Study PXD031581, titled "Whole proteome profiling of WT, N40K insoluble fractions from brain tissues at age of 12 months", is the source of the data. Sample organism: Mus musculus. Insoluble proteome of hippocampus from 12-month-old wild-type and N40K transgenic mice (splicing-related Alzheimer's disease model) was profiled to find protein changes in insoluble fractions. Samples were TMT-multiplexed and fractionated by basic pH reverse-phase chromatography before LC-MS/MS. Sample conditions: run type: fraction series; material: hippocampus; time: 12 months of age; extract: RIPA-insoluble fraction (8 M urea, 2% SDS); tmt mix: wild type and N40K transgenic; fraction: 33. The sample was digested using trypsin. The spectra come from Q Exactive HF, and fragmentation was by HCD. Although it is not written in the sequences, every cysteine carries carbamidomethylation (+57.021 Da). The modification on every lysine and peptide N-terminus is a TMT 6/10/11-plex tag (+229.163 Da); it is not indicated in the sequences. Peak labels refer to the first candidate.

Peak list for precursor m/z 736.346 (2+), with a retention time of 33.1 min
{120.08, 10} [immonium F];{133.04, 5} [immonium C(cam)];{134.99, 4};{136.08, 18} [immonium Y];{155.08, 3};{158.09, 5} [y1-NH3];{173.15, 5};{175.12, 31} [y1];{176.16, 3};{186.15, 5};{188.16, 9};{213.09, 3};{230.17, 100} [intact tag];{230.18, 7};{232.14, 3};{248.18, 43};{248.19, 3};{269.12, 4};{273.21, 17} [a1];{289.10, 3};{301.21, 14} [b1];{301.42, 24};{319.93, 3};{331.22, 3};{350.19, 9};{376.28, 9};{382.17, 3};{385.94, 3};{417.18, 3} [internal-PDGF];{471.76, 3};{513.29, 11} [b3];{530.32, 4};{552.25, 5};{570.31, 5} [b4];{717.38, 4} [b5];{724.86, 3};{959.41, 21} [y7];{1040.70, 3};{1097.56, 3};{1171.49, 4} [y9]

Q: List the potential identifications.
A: APDGFYCQER - 99%

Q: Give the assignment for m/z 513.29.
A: The peak at m/z 513.29 belongs to b3, i.e. the first 3 residues (APD), charge 1+.

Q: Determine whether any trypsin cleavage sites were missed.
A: There are none.

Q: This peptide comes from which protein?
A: Proton-associated sugar transporter A (Slc45a1, Q8BIV7), residues 411 to 420.